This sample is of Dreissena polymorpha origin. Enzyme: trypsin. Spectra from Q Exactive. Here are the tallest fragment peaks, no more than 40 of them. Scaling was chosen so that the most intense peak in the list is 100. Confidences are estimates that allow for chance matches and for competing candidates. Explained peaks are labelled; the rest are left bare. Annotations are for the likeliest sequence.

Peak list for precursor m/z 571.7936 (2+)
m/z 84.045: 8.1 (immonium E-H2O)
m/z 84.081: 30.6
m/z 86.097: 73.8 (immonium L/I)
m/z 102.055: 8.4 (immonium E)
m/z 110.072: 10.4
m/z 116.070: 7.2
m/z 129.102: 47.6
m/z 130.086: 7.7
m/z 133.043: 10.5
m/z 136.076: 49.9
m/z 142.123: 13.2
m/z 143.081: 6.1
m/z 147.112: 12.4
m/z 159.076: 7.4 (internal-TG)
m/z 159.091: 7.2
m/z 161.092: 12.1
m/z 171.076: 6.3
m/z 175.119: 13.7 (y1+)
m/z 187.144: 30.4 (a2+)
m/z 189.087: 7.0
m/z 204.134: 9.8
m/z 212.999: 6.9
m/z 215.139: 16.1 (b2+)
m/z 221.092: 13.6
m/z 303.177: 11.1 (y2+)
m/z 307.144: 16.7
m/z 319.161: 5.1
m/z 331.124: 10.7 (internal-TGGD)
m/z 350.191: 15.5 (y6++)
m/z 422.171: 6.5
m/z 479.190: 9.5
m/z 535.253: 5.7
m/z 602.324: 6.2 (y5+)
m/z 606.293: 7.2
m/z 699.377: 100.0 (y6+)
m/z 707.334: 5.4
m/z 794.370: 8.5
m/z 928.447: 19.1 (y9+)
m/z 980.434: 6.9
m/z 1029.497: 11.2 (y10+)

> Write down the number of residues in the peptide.
Number of residues: 11.

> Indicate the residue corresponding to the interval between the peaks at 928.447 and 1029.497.
Delta = 101.050; match: threonine (T) (residue mass 101.048).

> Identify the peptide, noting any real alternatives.
ITGGDPGLEQR, 0.99
Likely also present: YGESTALDC[+57.0215]K (2+, m/z 572.25): 147.112 = y1+, 221.092 = b2+, 307.144 = y2+, 422.171 = y3+, 535.253 = y4+, 606.293 = y5+, 707.334 = y6+, 794.370 = y7+, 980.434 = y9+